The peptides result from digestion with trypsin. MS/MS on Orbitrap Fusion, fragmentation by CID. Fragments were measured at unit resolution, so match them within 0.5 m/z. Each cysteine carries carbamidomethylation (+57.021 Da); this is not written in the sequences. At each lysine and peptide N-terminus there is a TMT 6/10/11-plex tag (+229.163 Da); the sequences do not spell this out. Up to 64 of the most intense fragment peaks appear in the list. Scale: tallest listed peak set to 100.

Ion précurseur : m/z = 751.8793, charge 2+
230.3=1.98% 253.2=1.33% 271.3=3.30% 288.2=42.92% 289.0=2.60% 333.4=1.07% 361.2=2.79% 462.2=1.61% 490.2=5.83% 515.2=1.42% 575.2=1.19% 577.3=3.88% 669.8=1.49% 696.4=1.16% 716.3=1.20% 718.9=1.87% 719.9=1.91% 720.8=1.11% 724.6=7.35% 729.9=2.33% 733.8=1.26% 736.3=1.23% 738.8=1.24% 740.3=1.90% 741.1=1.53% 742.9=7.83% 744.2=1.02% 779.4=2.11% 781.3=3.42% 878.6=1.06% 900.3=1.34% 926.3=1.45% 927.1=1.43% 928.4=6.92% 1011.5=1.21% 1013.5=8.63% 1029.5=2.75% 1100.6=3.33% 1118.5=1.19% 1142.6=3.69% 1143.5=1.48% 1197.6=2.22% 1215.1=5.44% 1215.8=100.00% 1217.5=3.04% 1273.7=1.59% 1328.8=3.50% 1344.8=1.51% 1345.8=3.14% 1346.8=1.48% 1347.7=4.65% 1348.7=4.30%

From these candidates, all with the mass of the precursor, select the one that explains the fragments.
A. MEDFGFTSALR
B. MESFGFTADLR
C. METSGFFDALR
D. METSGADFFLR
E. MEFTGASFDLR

B
The counts of b and y ions that match are 7 for A, 16 for B, 8 for C, 7 for D and 9 for E.

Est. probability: 0.99
Peak labels:
271.3	y(2)-NH3
288.2	y(2)
361.2	b(1)
490.2	b(2)
577.3	b(3)
724.6	b(4)
742.9	precursor-H2O²⁺
779.4	y(7)
781.3	b(5)
928.4	b(6)
1013.5	y(9)
1029.5	b(7)
1100.6	b(8)
1142.6	y(10)
1143.5	y(10) iso1
1197.6	b(9)-H2O
1215.8	b(9)
1328.8	b(10)